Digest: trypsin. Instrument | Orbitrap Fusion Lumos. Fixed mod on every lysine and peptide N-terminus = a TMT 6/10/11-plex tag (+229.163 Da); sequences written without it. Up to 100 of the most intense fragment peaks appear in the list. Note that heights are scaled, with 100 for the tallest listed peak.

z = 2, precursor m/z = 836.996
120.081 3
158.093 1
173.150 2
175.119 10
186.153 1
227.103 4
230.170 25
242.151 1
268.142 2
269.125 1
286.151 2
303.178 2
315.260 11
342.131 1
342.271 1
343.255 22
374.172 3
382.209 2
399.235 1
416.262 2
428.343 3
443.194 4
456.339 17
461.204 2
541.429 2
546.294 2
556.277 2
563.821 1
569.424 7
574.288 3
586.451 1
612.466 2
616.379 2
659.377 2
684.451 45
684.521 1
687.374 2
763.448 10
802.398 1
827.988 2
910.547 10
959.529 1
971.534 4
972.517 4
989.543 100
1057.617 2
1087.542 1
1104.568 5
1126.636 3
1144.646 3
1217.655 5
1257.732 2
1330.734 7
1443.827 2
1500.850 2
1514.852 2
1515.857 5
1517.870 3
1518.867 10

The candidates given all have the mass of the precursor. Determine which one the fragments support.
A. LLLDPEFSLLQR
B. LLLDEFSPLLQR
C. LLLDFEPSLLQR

Candidate A: LLLDPEFSLLQR.

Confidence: 0.99
Interpreted peaks:
120.081: Imm-F
158.093: y1-NH3
175.119: y1
227.103: int PE
230.170: tag ion
242.151: int LQ
286.151: y2-NH3
303.178: y2
315.260: a1
342.131: int DPE
343.255: b1
374.172: int PEF
399.235: y3-NH3
416.262: y3
428.343: a2
456.339: b2
461.204: int PEFS
541.429: a3
569.424: b3
574.288: int PEFSL
616.379: y5
684.451: b4
687.374: int PEFSLL
763.448: y6
827.988: parent-H2O²⁺
910.547: b6
971.534: y8-H2O
972.517: y8-NH3
989.543: y8
1057.617: b7
1087.542: y9-NH3
1104.568: y9
1126.636: b8-H2O
1144.646: b8
1217.655: y10
1257.732: b9
1330.734: y11